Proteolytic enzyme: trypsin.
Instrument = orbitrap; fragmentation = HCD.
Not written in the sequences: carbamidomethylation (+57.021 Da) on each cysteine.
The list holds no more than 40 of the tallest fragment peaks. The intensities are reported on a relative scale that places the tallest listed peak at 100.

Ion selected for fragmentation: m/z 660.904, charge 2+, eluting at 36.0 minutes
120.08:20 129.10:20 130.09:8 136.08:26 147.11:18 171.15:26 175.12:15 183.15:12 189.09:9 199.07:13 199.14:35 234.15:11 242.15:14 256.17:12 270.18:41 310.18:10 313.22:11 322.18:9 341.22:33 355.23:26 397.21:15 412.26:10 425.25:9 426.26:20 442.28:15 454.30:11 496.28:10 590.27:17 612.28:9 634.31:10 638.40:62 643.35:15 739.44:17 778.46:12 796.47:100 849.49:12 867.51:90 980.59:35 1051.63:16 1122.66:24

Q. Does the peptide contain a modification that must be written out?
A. No.

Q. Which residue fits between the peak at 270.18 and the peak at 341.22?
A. The separation is 71.04, consistent with alanine (A) at residue mass 71.04.

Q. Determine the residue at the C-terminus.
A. It is arginine (R).

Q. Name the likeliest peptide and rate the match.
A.
1) VVAALAGTPVPVAR - 99%

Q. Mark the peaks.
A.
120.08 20 unknown
129.10 20 unknown
130.09 8 unknown
136.08 26 unknown
147.11 18 unknown
171.15 26 a(2)
175.12 15 y(1)
183.15 12 unknown
189.09 9 unknown
199.07 13 unknown
199.14 35 b(2)
234.15 11 unknown
242.15 14 int(VAA)
256.17 12 int(AAL)
270.18 41 b(3)
310.18 10 unknown
313.22 11 a(4)
322.18 9 unknown
341.22 33 b(4)
355.23 26 int(VAAL)
397.21 15 unknown
412.26 10 unknown
425.25 9 y(4)-NH3
426.26 20 unknown
442.28 15 y(4)
454.30 11 b(5)
496.28 10 unknown
590.27 17 unknown
612.28 9 unknown
634.31 10 unknown
638.40 62 y(6)
643.35 15 unknown
739.44 17 y(7)
778.46 12 y(8)-H2O
796.47 100 y(8)
849.49 12 y(9)-H2O
867.51 90 y(9)
980.59 35 y(10)
1051.63 16 y(11)
1122.66 24 y(12)

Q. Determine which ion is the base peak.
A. The m/z 796.47 peak is y(8), meaning the last 8 residues (GTPVPVAR), charge 1+.

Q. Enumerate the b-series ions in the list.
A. b2, b3, b4 and b5.

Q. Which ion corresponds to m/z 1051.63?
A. Peak at m/z 1051.63, assigned y(11): the last 11 residues (ALAGTPVPVAR), charge 1+.